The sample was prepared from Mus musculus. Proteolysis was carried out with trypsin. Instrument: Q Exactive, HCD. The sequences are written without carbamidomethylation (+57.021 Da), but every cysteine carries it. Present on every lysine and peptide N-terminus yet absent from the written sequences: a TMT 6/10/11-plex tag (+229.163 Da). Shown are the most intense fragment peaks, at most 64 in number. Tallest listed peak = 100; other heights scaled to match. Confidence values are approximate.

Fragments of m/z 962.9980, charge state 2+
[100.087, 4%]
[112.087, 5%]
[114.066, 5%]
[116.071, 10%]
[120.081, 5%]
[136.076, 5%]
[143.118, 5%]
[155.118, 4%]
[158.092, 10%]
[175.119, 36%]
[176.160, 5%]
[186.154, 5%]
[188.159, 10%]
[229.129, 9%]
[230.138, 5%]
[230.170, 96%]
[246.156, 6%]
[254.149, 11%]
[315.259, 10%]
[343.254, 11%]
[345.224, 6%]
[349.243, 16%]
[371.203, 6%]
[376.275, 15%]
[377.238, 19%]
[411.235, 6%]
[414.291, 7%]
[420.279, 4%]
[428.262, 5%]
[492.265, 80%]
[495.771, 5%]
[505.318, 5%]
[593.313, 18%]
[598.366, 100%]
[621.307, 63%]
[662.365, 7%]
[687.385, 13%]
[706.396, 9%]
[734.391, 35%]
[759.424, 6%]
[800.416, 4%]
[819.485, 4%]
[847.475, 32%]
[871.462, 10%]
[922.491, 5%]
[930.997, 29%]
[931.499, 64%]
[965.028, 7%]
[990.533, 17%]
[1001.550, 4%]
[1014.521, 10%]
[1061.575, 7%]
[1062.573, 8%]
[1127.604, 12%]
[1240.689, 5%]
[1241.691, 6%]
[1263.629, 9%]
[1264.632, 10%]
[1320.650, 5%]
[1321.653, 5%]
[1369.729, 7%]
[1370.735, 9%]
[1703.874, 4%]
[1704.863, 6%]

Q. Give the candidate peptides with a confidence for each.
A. FDEILE(+14.02)ASDGIM(+15.99)VAR
Match probability: 0.85

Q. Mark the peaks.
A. y1 = 175.119; y2 = 246.156; y3 = 345.224; y6 = 662.365; b1 = 377.238; b2 = 492.265; b3 = 621.307; b4 = 734.391; b5 = 847.475; b6 = 990.533; b7 = 1061.575; b9 = 1263.629; b10 = 1320.650; y1-NH3 = 158.092; y2-NH3 = 229.129; y4-CH4SO = 428.262; y6-CH4SO = 598.366; y9-CH4SO = 871.462; y10-CH4SO = 1014.521; y11-CH4SO = 1127.604; y12-CH4SO = 1240.689; y13-CH4SO = 1369.729; a1 = 349.243; a3 = 593.313; a4 = 706.396; a5 = 819.485; precursor-CH4SO++ = 930.997; imm R-NH3 = 112.087; imm F = 120.081; tag ion = 230.170; precursor-CH4SO++ 13C = 931.499; b7 13C = 1062.573; y12-CH4SO 13C = 1241.691; b9 13C = 1264.632; b10 13C = 1321.653; y13-CH4SO 13C = 1370.735

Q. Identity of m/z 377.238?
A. m/z 377.238 is identified as b1, representing the first residue (F), charge 1+.

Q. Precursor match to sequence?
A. The error is 0.0 ppm relative to the theoretical m/z of 962.9980.

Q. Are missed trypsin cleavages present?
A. The peptide contains none.